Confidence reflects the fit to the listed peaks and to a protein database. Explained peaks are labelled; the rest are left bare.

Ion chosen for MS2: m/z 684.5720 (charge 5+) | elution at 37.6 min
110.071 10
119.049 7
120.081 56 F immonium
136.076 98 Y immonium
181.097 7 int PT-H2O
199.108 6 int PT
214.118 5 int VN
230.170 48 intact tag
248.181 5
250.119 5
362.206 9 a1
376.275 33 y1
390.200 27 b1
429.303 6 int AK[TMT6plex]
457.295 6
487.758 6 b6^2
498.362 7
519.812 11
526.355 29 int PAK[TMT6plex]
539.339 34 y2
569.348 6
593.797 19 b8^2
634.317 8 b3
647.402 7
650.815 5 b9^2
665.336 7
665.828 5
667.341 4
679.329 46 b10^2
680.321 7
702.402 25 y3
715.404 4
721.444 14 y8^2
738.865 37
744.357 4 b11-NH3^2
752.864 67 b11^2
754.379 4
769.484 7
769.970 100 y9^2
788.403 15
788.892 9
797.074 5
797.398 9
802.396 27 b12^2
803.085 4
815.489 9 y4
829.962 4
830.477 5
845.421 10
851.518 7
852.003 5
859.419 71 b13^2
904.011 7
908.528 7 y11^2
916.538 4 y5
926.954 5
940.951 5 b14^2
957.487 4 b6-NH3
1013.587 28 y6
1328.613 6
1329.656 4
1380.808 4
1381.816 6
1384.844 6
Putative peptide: [TMT6plex]-C[Carbamidomethyl]PFPSRPDNGFVNYPAK[TMT6plex]PTLYYK[TMT6plex] - confident
PTMs: a TMT 6/10/11-plex tag on the N-terminus, carbamidomethylation on C1, a TMT 6/10/11-plex tag on K17 and a TMT 6/10/11-plex tag on K23; Elemental formula: C152[13C]12H243N34[15N]3O40S; Mass error: +2.4 ppm; Intensity explained: 76%; From protein: Beta-2-glycoprotein 1 (APOH, P02749); Species: Homo sapiens; Precursor neutral mass: 3417.824 Da

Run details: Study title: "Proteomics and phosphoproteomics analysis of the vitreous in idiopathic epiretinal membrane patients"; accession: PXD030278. The specimen is from Homo sapiens. Recorded for this sample: material: vitreous humor. Digestion was done with trypsin. The fragmentation method was HCD, and the measurements were made on Orbitrap Exploris 480.